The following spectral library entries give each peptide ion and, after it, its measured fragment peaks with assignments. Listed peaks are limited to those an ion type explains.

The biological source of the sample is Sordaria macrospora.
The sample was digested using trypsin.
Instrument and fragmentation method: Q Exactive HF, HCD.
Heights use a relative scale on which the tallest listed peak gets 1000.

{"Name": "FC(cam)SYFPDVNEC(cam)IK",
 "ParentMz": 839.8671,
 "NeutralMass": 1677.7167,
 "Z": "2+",
 "peak_list": [[120.081,1000,"imm(F)"],[136.076,77,"imm(Y)"],[147.112,59,"y1"],[223.108,80,"int. SY-CO"],[251.101,70,"int. SY"],[280.111,62,"a2"],[308.106,358,"b2"],[311.136,68,"int. YF"],[377.131,200,"b3-H2O"],[380.161,57,"int. SYF-H2O"],[393.125,78,"int. C(cam)SY-H2O"],[395.140,125,"b3"],[398.172,62,"int. SYF"],[411.134,68,"int. C(cam)SY"],[420.228,93,"y3"],[663.308,126,"y5"],[762.384,111,"y6"],[974.457,904,"y8"],[1121.528,203,"y9"],[1284.586,85,"y10"],[1371.611,86,"y11"]]}
Probability: 99%

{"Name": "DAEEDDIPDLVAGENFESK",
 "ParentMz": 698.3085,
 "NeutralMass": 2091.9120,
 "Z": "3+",
 "peak_list": [[159.077,378,"a2"],[187.071,379,"b2"],[213.087,388,"int. PD"],[234.145,131,"y2"],[301.117,78,"int. GEN"],[316.116,97,"b3"],[326.170,343,"int. DIP"],[374.121,67,"int. EED"],[445.160,96,"b4"],[624.296,106,"y5"],[675.208,286,"b6"],[753.328,67,"y6"],[770.293,73,"b7-H2O"],[788.292,342,"b7"],[810.364,594,"y7"],[881.406,1000,"y8"],[980.459,98,"y9"],[1000.377,90,"b9"]]}
Probability: 90%

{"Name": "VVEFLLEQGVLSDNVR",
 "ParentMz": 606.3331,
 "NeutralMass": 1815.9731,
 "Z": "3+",
 "peak_list": [[171.150,575,"a2"],[175.119,232,"y1"],[185.165,62,"int. VL-CO"],[199.144,362,"b2"],[201.122,50,"int. LS"],[213.160,269,"int. VL"],[229.119,87,"int. VE"],[233.165,53,"int. FL-CO"],[243.133,48,"int. LE"],[249.124,96,"int. EF-CO"],[261.158,167,"int. FL"],[277.119,63,"int. EF"],[328.186,161,"b3"],[371.203,64,"y3-NH3"],[372.189,61,"int. EFL-H2O"],[388.229,300,"y3"],[390.202,69,"int. EFL"],[489.271,170,"int. VEFL"],[503.261,185,"y4"],[588.342,172,"b5"],[590.290,834,"y5"],[703.375,1000,"y6"],[802.439,156,"y7"],[859.466,402,"y8"],[987.519,92,"y9"],[1015.536,53,"b9"],[1116.552,67,"y10"]]}
Probability: 99%

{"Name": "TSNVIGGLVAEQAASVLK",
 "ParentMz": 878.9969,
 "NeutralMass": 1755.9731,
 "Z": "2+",
 "peak_list": [[129.102,83,"y1-H2O"],[186.124,194,"int. NV-CO"],[189.088,56,"b2"],[202.082,83,"int. SN"],[214.118,63,"int. NV"],[260.195,64,"y2"],[285.120,119,"b3-H2O"],[301.151,59,"int. SNV"],[303.130,614,"b3"],[327.203,98,"int. NVI"],[329.144,59,"int. AEQ"],[374.202,383,"a4"],[384.185,64,"b4-H2O"],[402.198,652,"b4"],[446.297,199,"y4"],[515.283,87,"b5"],[517.339,73,"y5"],[716.423,65,"y7"],[845.477,75,"y8"],[916.502,407,"y9"],[1015.572,284,"y10"],[1185.667,213,"y12"],[1242.701,1000,"y13"],[1355.798,521,"y14"]]}
Probability: 99%

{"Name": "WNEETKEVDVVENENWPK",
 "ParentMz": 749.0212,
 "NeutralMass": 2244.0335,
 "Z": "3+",
 "peak_list": [[159.092,1000,"imm(W)"],[187.108,41,"int. VD-CO"],[215.104,59,"int. VD"],[226.081,58,"int. NE-H2O"],[226.155,46,"y2-H2O"],[229.118,53,"int. EV"],[230.149,62,"int. TK"],[244.093,204,"int. NE"],[244.166,647,"y2"],[284.103,320,"b2-NH3"],[301.130,181,"b2"],[358.135,76,"int. NEN"],[359.192,44,"int. ETK"],[413.144,42,"b3-NH3"],[430.244,78,"y3"],[544.290,83,"y4"],[787.370,229,"y6"],[898.412,55,"y7-H2O"],[899.383,52,"b7-H2O"],[900.381,70,"b7-NH3"],[916.425,407,"y7"],[917.414,228,"b7"],[1015.482,248,"y8"],[1016.472,173,"b8"],[1114.469,81,"b9-NH3"],[1131.486,90,"b9"],[1229.558,67,"y10"],[1230.574,153,"b10"],[1328.631,53,"y11"]]}
Probability: 99%